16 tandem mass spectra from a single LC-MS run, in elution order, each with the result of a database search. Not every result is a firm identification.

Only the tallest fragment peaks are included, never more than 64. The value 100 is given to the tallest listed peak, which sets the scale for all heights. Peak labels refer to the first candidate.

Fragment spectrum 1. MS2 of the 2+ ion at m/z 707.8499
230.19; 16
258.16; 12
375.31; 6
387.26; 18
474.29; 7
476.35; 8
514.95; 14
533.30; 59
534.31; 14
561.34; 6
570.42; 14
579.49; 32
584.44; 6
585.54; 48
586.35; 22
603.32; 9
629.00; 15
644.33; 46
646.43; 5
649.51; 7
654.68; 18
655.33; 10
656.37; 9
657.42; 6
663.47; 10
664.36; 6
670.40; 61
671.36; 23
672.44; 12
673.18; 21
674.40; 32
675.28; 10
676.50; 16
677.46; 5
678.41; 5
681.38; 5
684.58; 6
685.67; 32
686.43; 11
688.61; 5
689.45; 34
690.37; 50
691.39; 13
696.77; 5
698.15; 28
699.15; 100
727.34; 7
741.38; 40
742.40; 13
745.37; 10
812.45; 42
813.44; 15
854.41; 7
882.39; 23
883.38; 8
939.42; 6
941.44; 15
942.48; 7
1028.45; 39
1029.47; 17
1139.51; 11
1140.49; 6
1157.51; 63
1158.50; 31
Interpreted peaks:
375.31  y3 +VTR
476.35  y4 +T
533.30  y5 +G
670.40  y6 +H
741.38  y7 +A
812.45  y8 +A
941.44  y9 +E
1028.45  y10 +S
514.95  y10^2
1157.51  y11 +E
579.49  y11^2
629.00  y12^2 +V
258.16  b2 +[Carbamidomethyl]-TV
387.26  b3 +E
474.29  b4 +S
603.32  b5 +E
674.40  b6 +A
745.37  b7 +A
882.39  b8 +H
939.42  b9 +G
1139.51  b11 +TV
727.34  b7-H2O
230.19  a2
854.41  a8
570.42  b11^2 or y11-H2O^2
699.15  parent-H2O^2
534.31  y5+i
671.36  y6+i
675.28  b6+i
742.40  y7+i
813.44  y8+i
883.38  b8+i
942.48  y9+i
1029.47  y10+i
1158.50  y11+i
Likeliest peptide: [Carbamidomethyl]-TVESEAAHGTVTR
Posterior probability: 65%

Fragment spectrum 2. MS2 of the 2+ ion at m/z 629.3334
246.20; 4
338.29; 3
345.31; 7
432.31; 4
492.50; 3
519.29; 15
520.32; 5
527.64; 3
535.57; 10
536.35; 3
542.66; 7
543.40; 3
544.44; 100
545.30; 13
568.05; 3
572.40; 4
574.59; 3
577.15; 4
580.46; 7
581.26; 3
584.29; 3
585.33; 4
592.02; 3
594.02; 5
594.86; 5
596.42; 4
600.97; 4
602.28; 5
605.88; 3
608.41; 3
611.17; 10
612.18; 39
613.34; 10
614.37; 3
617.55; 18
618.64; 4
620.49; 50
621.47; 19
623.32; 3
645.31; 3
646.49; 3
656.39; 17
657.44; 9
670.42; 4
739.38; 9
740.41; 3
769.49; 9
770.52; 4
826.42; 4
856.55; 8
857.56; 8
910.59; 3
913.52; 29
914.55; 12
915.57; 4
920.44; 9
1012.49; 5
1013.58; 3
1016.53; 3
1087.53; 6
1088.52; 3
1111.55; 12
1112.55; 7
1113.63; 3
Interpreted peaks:
246.20  y2 +VK
345.31  y3 +V
432.31  y4 +S
519.29  y5 +S
656.39  y6 +H
769.49  y7 +I
856.55  y8 +S
913.52  y9 +G
1087.53  y10 +C[Propionamide]
544.44  y10^2
600.97  y11^2 +L
602.28  b6
739.38  b7 +H
826.42  b8 +S
1012.49  b10 +SV
1111.55  b11 +V
584.29  b6-H2O
620.49  parent-H2O^2
520.32  y5+i
657.44  y6+i
740.41  b7+i
770.52  y7+i
914.55  y9+i
1013.58  b10+i
1088.52  y10+i
1112.55  b11+i
Likeliest peptide: GLC[Propionamide]GSIHSSVVK
Posterior probability: 75%

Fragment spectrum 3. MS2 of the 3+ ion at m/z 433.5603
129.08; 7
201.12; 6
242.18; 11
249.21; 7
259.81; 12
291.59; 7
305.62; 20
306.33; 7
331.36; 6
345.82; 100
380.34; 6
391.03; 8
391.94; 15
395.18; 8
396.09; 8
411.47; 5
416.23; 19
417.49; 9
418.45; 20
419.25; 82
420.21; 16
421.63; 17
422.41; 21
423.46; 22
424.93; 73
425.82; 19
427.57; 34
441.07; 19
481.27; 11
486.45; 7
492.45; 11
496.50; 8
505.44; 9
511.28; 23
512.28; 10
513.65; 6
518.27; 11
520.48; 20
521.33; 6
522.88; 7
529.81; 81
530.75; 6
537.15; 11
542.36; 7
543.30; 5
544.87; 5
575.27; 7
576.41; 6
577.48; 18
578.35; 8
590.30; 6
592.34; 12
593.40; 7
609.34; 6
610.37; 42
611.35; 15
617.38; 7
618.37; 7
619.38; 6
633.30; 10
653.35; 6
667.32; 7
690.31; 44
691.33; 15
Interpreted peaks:
419.25  y3 +EDR
518.27  y4 +V
259.81  y4^2
575.27  y5 +G
690.31  y6 +N[Deamidated]
345.82  y6^2
395.18  y7^2 +V
242.18  b2 +KI
609.34  b6
305.62  b6^2
441.07  b9^2 +N[Deamidated]GV
505.44  b10^2 +E
496.50  b10-H2O^2
427.57  parent-H2O^3
420.21  y3+i
691.33  y6+i
Likeliest peptide: KIPNGVN[Deamidated]GVEDR
Posterior probability: 70%
Alternative assignments: KIPN[Deamidated]GVNGVEDR (25%)
Localization is not certain.

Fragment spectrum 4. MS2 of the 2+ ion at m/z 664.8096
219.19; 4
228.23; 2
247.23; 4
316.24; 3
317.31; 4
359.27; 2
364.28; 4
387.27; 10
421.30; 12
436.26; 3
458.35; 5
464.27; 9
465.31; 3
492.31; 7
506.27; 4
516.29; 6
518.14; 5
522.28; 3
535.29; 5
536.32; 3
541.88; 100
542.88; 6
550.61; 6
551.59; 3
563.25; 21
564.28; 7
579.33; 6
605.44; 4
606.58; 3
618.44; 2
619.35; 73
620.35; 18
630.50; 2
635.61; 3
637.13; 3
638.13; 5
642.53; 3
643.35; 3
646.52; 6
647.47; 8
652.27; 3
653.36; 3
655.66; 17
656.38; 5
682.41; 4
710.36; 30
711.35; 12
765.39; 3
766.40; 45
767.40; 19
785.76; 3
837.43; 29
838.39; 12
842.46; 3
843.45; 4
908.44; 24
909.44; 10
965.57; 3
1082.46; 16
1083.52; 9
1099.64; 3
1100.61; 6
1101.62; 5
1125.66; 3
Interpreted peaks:
364.28  y3 +C[Carbamidomethyl]GK
522.28  y5 +SA
619.35  y6 +P
766.40  y7 +F
837.43  y8 +A
908.44  y9 +A
1082.46  y10 +C[Propionamide]
541.88  y10^2
247.23  b2 +FV
421.30  b3 +C[Propionamide]
492.31  b4 +A
563.25  b5 +A
710.36  b6 +F
965.57  b9 +PSA
1125.66  b10 +C[Carbamidomethyl]
219.19  a2
464.27  a4
535.29  a5
682.41  a6
655.66  parent-H2O^2
564.28  b5+i
620.35  y6+i
711.35  b6+i
767.40  y7+i
838.39  y8+i
909.44  y9+i
1083.52  y10+i
Likeliest peptide: FVC[Propionamide]AAFPSAC[Carbamidomethyl]GK
Posterior probability: 90%
Modified residues: propionamide on C3 and carbamidomethylation on C10
Precursor error: -0.5 ppm
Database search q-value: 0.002

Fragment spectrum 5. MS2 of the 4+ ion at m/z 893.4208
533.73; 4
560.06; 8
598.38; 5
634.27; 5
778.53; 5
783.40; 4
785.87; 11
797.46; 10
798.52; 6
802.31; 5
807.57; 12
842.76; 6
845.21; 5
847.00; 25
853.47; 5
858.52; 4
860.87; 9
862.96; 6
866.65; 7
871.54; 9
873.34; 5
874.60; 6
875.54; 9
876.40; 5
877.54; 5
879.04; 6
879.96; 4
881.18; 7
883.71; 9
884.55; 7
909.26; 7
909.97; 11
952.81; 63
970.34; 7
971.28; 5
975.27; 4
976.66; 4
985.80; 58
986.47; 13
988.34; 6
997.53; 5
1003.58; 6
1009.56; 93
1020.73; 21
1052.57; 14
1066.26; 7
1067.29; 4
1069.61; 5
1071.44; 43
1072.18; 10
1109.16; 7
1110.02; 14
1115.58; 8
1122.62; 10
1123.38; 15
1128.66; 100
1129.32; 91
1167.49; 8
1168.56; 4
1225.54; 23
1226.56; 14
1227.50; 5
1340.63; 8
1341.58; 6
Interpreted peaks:
783.40  y8
1009.56  y10 +PE
1167.49  y12 +TG
883.71  y18^2
952.81  y28^3
985.80  y29^3 +V
1052.57  y31^3 +EA
1071.44  y32^3 +G
1128.66  y34^3 +GD
1168.56  y12+i
Likeliest peptide: SVGDGEAVEFDVVEGEKGNEAANVTGPEGAHVQGSK isolated at M+1
Posterior probability: 50%
Alternative assignments: SVGDGEAVEFDVVEGEKGNEAAN[Deamidated]VTGPEGAHVQGSK (10%); SVGDGEAVEFDVVEGEKGN[Deamidated]EAANVTGPEGAHVQGSK (10%)

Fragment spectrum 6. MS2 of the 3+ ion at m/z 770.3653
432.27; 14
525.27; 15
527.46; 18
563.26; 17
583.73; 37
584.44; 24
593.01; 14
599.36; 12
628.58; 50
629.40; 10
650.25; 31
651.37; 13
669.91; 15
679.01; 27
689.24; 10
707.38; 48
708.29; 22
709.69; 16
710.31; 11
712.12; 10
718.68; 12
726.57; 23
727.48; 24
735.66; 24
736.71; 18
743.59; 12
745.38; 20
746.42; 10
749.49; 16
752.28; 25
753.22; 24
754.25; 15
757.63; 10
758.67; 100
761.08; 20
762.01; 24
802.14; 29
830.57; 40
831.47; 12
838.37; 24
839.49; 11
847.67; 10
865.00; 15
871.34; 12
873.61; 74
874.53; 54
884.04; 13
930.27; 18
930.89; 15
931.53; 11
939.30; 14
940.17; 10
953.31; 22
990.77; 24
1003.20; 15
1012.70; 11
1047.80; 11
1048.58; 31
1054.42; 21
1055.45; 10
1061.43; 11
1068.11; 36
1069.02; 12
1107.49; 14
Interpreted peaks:
432.27  y3 +QER
563.26  y4 +M
650.25  y5 +S
707.38  y6 +G
838.37  y7 +M
953.31  y8 +D
1054.42  y9 +T
525.27  b5
745.38  b7 +GY
593.01  b11^2
628.58  b12^2 +A
679.01  b13^2 +T
802.14  b15^2 +DM
830.57  b16^2 +G
1068.11  b20^2
583.73  b11-H2O^2
873.61  b8 or b17^2
651.37  y5+i
708.29  y6+i
746.42  b7+i
839.49  y7+i
1055.45  y9+i
Likeliest peptide: [Carbamidomethyl]-IPSAVGYQPTLATDMGSMQER
Posterior probability: 65%

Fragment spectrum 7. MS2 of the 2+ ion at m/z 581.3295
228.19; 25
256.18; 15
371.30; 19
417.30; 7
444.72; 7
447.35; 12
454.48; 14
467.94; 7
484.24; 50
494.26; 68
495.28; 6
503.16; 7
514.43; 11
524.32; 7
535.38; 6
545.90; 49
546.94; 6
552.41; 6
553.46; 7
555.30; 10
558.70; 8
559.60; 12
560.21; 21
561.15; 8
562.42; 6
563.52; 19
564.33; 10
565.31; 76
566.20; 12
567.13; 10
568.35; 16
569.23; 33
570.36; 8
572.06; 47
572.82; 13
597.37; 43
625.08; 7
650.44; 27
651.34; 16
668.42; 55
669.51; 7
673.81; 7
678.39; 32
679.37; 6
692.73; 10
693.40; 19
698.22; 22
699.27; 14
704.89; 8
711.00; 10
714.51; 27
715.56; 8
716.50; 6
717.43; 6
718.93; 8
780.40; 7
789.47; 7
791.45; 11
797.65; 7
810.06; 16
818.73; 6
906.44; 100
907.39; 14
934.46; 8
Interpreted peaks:
494.26  y4
565.31  y5 +A
678.39  y6 +L
791.45  y7 +L
906.44  y8 +D
256.18  b2 +[Carbamidomethyl]-VV
371.30  b3 +D
484.24  b4 +L
597.37  b5 +L
668.42  b6 +A
650.44  b6-H2O
228.19  a2
572.06  parent-H2O^2
495.28  y4+i
566.20  y5+i
669.51  b6+i
679.37  y6+i
907.39  y8+i
Likeliest peptide: [Carbamidomethyl]-VVDLLAPYSK
Posterior probability: 85%
Modified residues: carbamidomethylation on the N-terminus
Precursor error: +0.3 ppm
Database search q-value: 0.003

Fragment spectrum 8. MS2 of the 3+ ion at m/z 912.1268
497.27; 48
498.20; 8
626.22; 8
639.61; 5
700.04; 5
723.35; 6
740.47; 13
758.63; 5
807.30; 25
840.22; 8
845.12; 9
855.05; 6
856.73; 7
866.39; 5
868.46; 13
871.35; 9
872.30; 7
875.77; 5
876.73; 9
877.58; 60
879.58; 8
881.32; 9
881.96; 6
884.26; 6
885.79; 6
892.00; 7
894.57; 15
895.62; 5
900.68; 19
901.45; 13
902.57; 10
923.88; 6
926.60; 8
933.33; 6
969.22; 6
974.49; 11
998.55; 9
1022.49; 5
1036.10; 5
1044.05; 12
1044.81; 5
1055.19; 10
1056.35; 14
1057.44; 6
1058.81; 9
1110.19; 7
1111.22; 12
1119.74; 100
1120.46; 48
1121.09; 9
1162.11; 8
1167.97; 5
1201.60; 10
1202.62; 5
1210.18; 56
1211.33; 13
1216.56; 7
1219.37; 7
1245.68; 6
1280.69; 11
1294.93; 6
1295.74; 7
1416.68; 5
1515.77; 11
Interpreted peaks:
497.27  y5
626.22  y6 +E
740.47  y7 +N
871.35  y8 +M
1056.35  y10 +GQ
1219.37  y11 +Y
1416.68  b13
1515.77  b14 +V
758.63  b14^2
868.46  b16^2 +YG
1055.19  b19^2 +QMN
1119.74  b20^2 +E
1167.97  b21^2 +P
723.35  y7-NH3
1201.60  y11-H2O
1280.69  b24^2 or y24-H2O^2
498.20  y5+i
1057.44  y10+i
1202.62  y11-H2O+i
Likeliest peptide: [Carbamidomethyl]-VISLTDDTSKVSLVYGQMNEPPGAR
Posterior probability: 40%
Alternative assignments: VISLTDD[Carbamidomethyl]TSKVSLVYGQMNEPPGAR (15%); VISLTD[Carbamidomethyl]DTSKVSLVYGQMNEPPGAR (15%)
Localization is not certain.

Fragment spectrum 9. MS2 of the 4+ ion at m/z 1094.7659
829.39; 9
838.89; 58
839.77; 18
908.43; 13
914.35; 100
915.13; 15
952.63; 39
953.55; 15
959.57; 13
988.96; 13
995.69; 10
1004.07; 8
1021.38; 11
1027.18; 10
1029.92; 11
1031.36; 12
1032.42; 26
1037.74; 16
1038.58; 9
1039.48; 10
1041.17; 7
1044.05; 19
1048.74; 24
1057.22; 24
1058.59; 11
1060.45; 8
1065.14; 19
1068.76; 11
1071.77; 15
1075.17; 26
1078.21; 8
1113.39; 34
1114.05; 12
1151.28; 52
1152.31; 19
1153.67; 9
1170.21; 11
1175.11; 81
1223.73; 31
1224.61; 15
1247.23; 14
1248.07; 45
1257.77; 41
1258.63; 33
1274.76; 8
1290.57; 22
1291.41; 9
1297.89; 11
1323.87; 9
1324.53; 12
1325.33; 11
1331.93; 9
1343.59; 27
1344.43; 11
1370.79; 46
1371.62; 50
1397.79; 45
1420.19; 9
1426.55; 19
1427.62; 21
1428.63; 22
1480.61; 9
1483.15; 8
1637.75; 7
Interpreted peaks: nothing assigned
Likeliest peptide: no peptide assigned

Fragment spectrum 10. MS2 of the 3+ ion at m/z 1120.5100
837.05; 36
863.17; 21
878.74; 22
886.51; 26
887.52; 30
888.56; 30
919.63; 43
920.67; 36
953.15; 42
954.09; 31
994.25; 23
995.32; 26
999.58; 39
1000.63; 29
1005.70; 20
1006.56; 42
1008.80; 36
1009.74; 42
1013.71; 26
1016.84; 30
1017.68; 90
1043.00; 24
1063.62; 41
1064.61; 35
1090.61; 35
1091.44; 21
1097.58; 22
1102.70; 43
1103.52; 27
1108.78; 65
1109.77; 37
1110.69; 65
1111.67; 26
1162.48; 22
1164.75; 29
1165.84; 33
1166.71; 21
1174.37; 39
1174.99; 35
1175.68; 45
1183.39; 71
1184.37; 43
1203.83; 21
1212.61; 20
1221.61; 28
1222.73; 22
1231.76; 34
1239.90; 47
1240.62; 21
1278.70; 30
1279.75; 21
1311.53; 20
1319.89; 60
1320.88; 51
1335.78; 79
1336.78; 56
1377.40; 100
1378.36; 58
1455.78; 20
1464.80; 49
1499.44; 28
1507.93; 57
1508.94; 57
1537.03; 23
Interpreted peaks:
919.63  y9
1006.56  y10 +S
1063.62  y11 +G
1164.75  y12 +T
1221.61  y13 +G
1278.70  y14 +G
1335.78  y15 +G
837.05  y18^2 +HSL
887.52  y19^2 +T
953.15  y20^2 +M
1090.61  y22^2 +FQ
1183.39  y24^2 +QG
1239.90  y25^2 +L
1319.89  y26^2 +C[Carbamidomethyl]
1377.40  y27^2 +D
1507.93  y29^2 +SC[Propionamide]
1005.70  y29^3
995.32  b8
878.74  y19-H2O^2
1162.48  b10-H2O
1240.62  b24-H2O^2
1222.73  y13+i
1279.75  y14+i
1336.78  y15+i
Likeliest peptide: ESESC[Propionamide]DC[Carbamidomethyl]LQGFQMTHSLGGGTGSGMGTLLISK
Posterior probability: 70%

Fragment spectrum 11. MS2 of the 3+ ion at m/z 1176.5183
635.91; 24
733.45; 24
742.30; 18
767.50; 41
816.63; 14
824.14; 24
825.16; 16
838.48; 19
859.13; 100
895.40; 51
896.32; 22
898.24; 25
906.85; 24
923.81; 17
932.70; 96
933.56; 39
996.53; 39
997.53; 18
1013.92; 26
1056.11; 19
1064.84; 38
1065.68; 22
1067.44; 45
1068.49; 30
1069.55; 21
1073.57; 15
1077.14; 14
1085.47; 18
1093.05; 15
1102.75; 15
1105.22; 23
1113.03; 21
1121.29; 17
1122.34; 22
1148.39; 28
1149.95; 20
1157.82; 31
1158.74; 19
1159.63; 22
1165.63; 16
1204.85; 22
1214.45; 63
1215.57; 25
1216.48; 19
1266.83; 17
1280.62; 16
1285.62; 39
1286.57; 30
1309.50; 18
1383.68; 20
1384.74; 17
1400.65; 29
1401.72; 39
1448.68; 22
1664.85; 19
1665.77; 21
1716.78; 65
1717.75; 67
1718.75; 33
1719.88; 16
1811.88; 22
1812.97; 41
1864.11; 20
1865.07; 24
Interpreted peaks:
838.48  y7
895.40  y8 +G
996.53  y9 +T
1067.44  y10 +A
1214.45  y11 +F
1285.62  y12 +A
1448.68  y13 +Y
1716.78  y16 +PNG
859.13  y16^2
932.70  y17^2 +F
1013.92  y18^2 +Y
1064.84  y19^2 +T
1121.29  y20^2 +I
1400.65  b13
1664.85  b15 +TY
1811.88  b16 +F
906.85  b16^2
1122.34  b20^2
1157.82  b21^2 +A
1266.83  b23^2 +FA
1085.47  b10-NH3
1383.68  b13-NH3
896.32  y8+i
997.53  y9+i
1068.49  y10+i
1215.57  y11+i
1286.57  y12+i
1384.74  b13-NH3+i
1665.77  b15+i
1717.75  y16+i
Likeliest peptide: QTFSGHESDINAITYFPNGYAFATGSDD[Methyl]ATC[Carbamidomethyl]R
Posterior probability: 25%
Alternative assignments: QTFSGHESDINAITYFPNGYAFATGSD[Methyl]DATC[Carbamidomethyl]R (10%)
Localization is not certain.

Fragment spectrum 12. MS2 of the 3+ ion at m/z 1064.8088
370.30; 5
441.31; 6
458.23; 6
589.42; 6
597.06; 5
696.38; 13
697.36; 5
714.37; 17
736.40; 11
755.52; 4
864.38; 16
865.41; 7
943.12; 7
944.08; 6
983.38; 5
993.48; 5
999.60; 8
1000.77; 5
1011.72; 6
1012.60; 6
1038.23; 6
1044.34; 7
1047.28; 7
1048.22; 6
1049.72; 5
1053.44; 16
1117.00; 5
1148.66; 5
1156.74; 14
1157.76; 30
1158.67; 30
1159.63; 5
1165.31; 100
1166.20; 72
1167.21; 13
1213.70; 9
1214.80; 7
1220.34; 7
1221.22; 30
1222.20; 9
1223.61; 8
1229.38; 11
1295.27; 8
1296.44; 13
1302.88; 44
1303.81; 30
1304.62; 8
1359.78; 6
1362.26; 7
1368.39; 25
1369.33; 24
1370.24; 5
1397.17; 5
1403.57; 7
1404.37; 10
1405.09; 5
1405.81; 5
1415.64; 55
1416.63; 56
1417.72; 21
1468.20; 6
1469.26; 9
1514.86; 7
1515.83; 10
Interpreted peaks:
755.52  y6
1223.61  y10
943.12  y17^2
999.60  y18^2 +L
1165.31  y21^2 +PSF
1229.38  y22^2 +Q
1302.88  y23^2 +F
1368.39  y24^2 +M
1403.57  y25^2 +A
1468.20  y26^2 +E
458.23  b4
736.40  b6 +MF
864.38  b7 +Q
865.41  b7+i
Likeliest peptide: C[Carbamidomethyl]PEAMFQPSFLGMESSGIHETTYNSIMK
Posterior probability: 50%
Alternative assignments: C[Carbamidomethyl]PEAMFQPSFLGM[Oxidation]ESAGIHETTYNSIMK (20%); C[Carbamidomethyl]PEAMFQPSFLGMESSGLHETTFNSIM[Oxidation]K (15%)
The fragments do not clearly separate these candidates.

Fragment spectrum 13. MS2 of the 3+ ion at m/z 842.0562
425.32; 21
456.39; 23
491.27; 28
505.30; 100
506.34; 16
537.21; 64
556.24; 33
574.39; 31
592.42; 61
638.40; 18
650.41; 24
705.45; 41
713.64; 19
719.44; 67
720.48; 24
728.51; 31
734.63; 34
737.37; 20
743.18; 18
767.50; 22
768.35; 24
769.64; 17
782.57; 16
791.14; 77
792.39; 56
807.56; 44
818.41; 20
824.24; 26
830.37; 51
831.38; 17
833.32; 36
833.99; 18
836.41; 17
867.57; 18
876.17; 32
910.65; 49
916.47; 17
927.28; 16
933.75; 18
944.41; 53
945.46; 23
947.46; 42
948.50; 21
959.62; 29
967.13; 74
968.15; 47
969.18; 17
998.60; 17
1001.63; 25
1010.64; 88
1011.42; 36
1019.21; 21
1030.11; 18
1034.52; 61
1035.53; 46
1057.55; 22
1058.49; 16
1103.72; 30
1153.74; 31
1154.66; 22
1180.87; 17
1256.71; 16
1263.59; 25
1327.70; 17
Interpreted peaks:
505.30  y5
592.42  y6 +S
705.45  y7 +L
836.41  y8 +M
734.63  y14^2
791.14  y15^2 +L
876.17  y17^2 +AV
944.41  b10
1057.55  b11 +L
910.65  b18^2
967.13  b19^2 +L
1010.64  b20^2 +S
1103.72  b22^2 +GE
818.41  y8-H2O
959.62  y19-H2O^2
1001.63  b20-H2O^2
1030.11  b21-H2O^2
916.47  a10
506.34  y5+i
945.46  b10+i
1058.49  b11+i
Likeliest peptide: AESSDVANAVLDGADC[Propionamide]VMLSGETAK
Posterior probability: 35%

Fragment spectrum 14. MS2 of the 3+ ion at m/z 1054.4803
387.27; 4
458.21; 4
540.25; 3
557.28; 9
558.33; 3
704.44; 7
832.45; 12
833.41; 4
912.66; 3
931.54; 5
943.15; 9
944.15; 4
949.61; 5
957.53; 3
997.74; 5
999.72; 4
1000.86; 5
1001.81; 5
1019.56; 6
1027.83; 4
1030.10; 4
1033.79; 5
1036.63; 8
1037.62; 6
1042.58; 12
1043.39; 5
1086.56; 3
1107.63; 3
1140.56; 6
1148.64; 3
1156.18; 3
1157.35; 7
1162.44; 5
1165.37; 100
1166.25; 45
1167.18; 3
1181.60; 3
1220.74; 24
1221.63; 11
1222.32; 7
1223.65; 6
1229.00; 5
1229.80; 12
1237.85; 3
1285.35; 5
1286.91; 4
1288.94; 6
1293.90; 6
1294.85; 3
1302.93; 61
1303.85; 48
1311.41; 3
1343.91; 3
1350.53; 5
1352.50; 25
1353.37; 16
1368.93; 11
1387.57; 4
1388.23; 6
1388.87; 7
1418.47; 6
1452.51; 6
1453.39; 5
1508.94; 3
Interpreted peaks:
957.53  y8
1086.56  y9 +E
1223.65  y10 +H
943.15  y17^2
999.72  y18^2 +L
1165.37  y21^2 +PSF
1229.80  y22^2 +Q[Deamidated]
1302.93  y23^2 +F
1352.50  y24^2 +V
1388.23  y25^2 +A
387.27  b3 +C[Carbamidomethyl]PE
458.21  b4 +A
557.28  b5 +V
704.44  b6 +F
1220.74  y22-H2O^2
832.45  b15-H2O^2
558.33  b5+i
Likeliest peptide: C[Carbamidomethyl]PEAVFQ[Deamidated]PSFLGMESSGIHETTYNSIMK
Posterior probability: 35%
Alternative assignments: C[Carbamidomethyl]PEAVFQPSFLGMESSGIHETTYNSIMK isolated at M+1 (15%)
Either deamidation, or the instrument picked a heavier isotope.

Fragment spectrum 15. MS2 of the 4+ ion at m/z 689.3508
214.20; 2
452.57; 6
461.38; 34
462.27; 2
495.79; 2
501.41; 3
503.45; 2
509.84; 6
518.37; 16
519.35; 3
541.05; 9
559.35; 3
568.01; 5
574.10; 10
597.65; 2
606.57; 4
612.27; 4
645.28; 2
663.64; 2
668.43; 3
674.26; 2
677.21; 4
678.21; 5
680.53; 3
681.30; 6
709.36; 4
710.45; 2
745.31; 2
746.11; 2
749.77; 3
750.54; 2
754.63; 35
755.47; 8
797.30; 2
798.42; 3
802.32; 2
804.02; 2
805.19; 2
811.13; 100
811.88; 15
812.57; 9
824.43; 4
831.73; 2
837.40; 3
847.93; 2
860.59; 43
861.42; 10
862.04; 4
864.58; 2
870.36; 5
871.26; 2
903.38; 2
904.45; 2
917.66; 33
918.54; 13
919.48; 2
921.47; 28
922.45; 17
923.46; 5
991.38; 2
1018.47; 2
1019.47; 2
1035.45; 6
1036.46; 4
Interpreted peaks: nothing assigned
Likeliest peptide: unassigned

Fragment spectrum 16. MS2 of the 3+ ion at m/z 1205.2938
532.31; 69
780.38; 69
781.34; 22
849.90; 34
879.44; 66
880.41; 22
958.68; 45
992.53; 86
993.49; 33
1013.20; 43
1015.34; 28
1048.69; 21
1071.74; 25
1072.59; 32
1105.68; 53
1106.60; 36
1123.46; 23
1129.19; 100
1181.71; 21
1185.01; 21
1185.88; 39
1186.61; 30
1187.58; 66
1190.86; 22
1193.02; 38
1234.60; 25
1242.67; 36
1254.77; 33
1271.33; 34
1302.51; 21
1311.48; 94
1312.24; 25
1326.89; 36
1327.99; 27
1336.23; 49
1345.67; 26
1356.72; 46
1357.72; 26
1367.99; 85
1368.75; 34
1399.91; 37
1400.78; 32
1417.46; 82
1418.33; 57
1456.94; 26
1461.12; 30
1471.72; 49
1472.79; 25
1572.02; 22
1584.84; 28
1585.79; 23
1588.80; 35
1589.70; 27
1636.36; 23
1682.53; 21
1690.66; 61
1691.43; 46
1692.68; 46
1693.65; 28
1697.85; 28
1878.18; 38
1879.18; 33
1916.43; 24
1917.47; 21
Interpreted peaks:
780.38  y8
879.44  y9 +V
992.53  y10 +I
1105.68  y11 +L
1242.67  y12 +H
1357.72  y13 +N[Deamidated]
1585.79  y15 +LD
849.90  y16^2 +I
1336.23  y24^2
1456.94  y26^2 +LK
1572.02  y28^2 +TE
1636.36  y29^2 +E
1072.59  b9
1345.67  b11 +IC[Carbamidomethyl]
1588.80  b13 +KD
958.68  b16^2 +VLD
1015.34  b17^2 +I
1071.74  b18^2 +L
1186.61  b20^2 +DN[Deamidated]
1311.48  b22^2 +HL
1461.12  b25^2 +IVS
1129.19  b19^2 or y30^3
781.34  y8+i
880.41  y9+i
993.49  y10+i
1106.60  y11+i
1589.70  b13+i
Likeliest peptide: TQIETELKEIC[Carbamidomethyl]KDVLDILDN[Deamidated]HLIVSATTGESK
Posterior probability: 80%
Alternative assignments: TQIETELKEIC[Carbamidomethyl]KDVLDILDNHLIVSATTGESK isolated at M+1 (15%)
Either deamidation, or the instrument picked a heavier isotope.

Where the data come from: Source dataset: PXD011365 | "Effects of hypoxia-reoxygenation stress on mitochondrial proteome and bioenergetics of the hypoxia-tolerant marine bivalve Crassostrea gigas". The analysed material came from Magallana gigas. The study asks how hypoxia-reoxygenation stress changes mitochondrial function and the mitochondrial proteome and phosphoproteome of the hypoxia-tolerant Pacific oyster. Gill mitochondria from oysters exposed to normoxia (control), 24 h hypoxia, or hypoxia followed by 1 h reoxygenation were analysed. Total mitochondrial proteome (n=3 per condition) and phosphoprotein-enriched fractions (n=5 per condition) were measured. Experimental condition: material: gill mitochondria; extract: phosphoprotein-enriched mitochondrial proteins. Digested with trypsin. Fragmentation method: CID. Expect fragment mass errors of up to 0.5 m/z.